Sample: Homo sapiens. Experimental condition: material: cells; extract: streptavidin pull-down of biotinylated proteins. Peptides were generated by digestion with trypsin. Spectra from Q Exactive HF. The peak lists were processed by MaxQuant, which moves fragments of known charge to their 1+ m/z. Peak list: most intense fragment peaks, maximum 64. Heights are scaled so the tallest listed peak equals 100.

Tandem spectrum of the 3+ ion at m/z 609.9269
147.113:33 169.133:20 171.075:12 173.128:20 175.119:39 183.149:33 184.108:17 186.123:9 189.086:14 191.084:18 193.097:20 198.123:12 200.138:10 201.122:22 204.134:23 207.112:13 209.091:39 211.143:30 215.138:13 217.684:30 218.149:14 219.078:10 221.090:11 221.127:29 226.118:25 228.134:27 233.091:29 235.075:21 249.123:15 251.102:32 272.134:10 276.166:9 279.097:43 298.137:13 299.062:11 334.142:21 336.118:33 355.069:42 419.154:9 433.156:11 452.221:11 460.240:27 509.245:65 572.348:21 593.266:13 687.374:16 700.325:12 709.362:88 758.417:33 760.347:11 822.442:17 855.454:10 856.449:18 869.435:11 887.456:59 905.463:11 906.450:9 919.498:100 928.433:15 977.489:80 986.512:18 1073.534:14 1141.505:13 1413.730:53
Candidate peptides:
  YDGYTSC(+119.00)PLVTGYNR, 90%
Precursor mass error: -0.8 ppm; Cleavages seen: 9 of 14; Protein: Sulfide:quinone oxidoreductase, mitochondrial (SQOR, Q9Y6N5); Position in protein: 373-387; Residues the ladder does not order: Y1-D2, Y4-S6, V10-T11, Y13-N14
Assigned peaks:
147.113 33 none
169.133 20 none
171.075 12 none
173.128 20 none
175.119 39 y1
183.149 33 none
184.108 17 none
186.123 9 none
189.086 14 none
191.084 18 none
193.097 20 none
198.123 12 none
200.138 10 none
201.122 22 none
204.134 23 none
207.112 13 none
209.091 39 none
211.143 30 none
215.138 13 none
217.684 30 none
218.149 14 none
219.078 10 none
221.090 11 none
221.127 29 none
226.118 25 none
228.134 27 none
233.091 29 none
235.075 21 none
249.123 15 none
251.102 32 a2
272.134 10 y2-NH3
276.166 9 none
279.097 43 b2
298.137 13 none
299.062 11 none
334.142 21 none
336.118 33 b3
355.069 42 none
419.154 9 none
433.156 11 C(+119.00)PL internal
452.221 11 y3
460.240 27 none
509.245 65 y4
572.348 21 none
593.266 13 y5-NH3
687.374 16 none
700.325 12 none
709.362 88 y6
758.417 33 none
760.347 11 none
822.442 17 y7
855.454 10 none
856.449 18 none
869.435 11 none
887.456 59 none
905.463 11 none
906.450 9 none
919.498 100 y8
928.433 15 none
977.489 80 none
986.512 18 none
1073.534 14 none
1141.505 13 y9
1413.730 53 none